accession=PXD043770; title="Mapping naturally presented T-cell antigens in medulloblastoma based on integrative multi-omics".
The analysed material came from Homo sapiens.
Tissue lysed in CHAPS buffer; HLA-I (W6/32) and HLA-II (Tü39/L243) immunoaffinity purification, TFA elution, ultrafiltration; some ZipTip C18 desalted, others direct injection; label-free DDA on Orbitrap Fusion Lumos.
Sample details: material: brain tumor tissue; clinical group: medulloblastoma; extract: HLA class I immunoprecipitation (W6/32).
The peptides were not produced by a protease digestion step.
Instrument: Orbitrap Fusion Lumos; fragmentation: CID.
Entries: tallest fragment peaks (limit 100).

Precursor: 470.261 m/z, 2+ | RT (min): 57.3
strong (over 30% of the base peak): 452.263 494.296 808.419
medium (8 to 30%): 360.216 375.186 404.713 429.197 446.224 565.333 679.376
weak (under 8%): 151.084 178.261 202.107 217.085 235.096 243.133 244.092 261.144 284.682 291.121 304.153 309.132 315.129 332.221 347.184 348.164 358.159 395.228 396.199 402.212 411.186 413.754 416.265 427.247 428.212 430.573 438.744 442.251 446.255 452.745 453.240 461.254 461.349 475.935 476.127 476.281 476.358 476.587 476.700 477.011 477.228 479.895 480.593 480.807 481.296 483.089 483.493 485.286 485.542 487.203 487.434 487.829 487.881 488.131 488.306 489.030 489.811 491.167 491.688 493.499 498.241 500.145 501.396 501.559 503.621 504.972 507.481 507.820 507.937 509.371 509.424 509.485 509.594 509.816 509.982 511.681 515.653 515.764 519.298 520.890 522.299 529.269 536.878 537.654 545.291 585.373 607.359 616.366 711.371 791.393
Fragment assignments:
y2 +EL 261.144
y3 +N 375.186
y4 +A 446.224
y5 +V 545.291
b4 395.228
b5 +V 494.296
b6 +A 565.333
b7 +N 679.376
b8 +E 808.419
y2-H2O 243.133
y3-NH3 358.159
y4-H2O 428.212
y4-NH3 429.197
y7-H2O 711.371
b5-H2O 476.281
b8-NH3 791.393
parent-H2O++ 461.254
internal ANE 315.129
Peptide: LPPSVANEL
Confidence: 98%
Mods: none
Molecular formula: C42H70N10O14
Monoisotopic mass: 938.5073 Da
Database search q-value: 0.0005
Neutral mass: 938.507 Da